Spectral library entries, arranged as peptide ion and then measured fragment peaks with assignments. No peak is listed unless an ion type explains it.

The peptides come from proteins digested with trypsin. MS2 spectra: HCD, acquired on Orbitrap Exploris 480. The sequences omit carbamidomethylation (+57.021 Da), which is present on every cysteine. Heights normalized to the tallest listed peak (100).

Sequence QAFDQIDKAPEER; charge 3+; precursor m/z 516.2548
112.09|5 [immonium R-NH3]
120.08|100 [immonium F]
158.09|7 [y(1)-NH3+]
172.11|8 [a(2)+]
175.12|49 [y(1)+]
182.09|9 [b(2)-H2O+]
183.08|6 [b(2)-NH3+]
265.63|14 [y(4)++]
304.16|25 [y(2)+]
391.16|9 [int(FDQ)]
433.20|9 [y(3)+]
444.19|11 [b(4)-H2O+]
445.17|5 [b(4)-NH3+]
479.26|5 [y(8)++]
510.25|7 [prec-H2O+++]
530.26|76 [y(4)+]
534.77|11 [y(9)-NH3++]
572.25|18 [b(5)-H2O+]
600.80|13 [y(10)++]
601.29|46 [y(5)+]
674.32|6 [y(11)++]
729.39|23 [y(6)+]
800.35|10 [b(7)-H2O+]
844.42|33 [y(7)+]
957.50|9 [y(8)+]
ID confidence: 0.99

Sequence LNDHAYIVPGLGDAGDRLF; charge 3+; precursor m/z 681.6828
110.07|24 [immonium H]
120.08|70 [immonium F]
136.08|43 [immonium Y]
166.09|9 [y(1)+]
228.13|10 [b(2)+]
268.17|19 [int(PGL)]
286.14|9 [int(LGD)]
325.19|14 [int(PGLG)]
435.27|18 [y(3)+]
440.21|26 [int(PGLGD)]
480.22|11 [b(4)+]
523.26|8 [a(5)+]
551.26|39 [b(5)+]
559.29|57 [y(11)++]
607.32|47 [y(5)+]
678.36|80 [y(6)+]
686.32|19 [a(6)+]
714.32|74 [b(6)+]
793.38|32 [y(7)+]
799.41|20 [a(7)+]
827.40|80 [b(7)+]
850.40|100 [y(8)+]
898.48|9 [a(8)+]
926.47|59 [b(8)+]
963.49|21 [y(9)+]
1020.51|50 [y(10)+]
1080.55|16 [b(10)+]
1117.56|59 [y(11)+]
ID confidence: 0.99